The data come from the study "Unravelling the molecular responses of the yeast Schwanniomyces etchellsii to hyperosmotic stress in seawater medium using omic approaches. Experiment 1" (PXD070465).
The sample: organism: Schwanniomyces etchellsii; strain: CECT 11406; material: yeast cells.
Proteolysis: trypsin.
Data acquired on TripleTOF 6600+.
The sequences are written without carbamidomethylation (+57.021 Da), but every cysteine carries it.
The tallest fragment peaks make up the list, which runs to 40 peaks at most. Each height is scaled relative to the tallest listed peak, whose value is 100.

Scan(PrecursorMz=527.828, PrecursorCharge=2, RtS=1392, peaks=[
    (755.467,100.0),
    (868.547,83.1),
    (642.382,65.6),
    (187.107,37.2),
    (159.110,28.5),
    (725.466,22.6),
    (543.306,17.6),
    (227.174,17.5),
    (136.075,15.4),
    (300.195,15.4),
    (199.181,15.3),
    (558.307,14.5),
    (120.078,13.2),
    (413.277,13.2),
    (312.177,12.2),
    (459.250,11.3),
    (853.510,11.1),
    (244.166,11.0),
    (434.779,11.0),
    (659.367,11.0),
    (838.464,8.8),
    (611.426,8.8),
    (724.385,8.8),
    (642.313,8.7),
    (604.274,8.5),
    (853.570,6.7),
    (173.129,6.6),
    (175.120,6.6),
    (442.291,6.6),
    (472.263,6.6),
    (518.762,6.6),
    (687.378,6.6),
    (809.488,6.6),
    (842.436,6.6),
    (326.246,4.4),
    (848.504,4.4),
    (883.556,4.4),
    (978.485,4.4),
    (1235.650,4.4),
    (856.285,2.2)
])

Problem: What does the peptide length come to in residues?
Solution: The peptide is 10 residues long.

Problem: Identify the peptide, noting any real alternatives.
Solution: SVIIVADLPK
Est. probability: 0.99

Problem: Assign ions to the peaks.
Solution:
187.107	b2
199.181	internal II-CO
227.174	internal II
244.166	y2
300.195	b3
326.246	internal VII
413.277	b4
434.779	y8^2
642.382	y6
755.467	y7
868.547	y8

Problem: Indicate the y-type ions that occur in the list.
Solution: y2, y6, y7 and y8.

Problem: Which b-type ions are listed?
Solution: b2, b3 and b4.

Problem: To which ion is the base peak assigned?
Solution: Assignment for m/z 755.467: y7, i.e. the last 7 residues (IVADLPK), charge 1+.

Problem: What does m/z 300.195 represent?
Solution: mz=300.195; ion=b3; description=the first 3 residues (SVI), charge 1+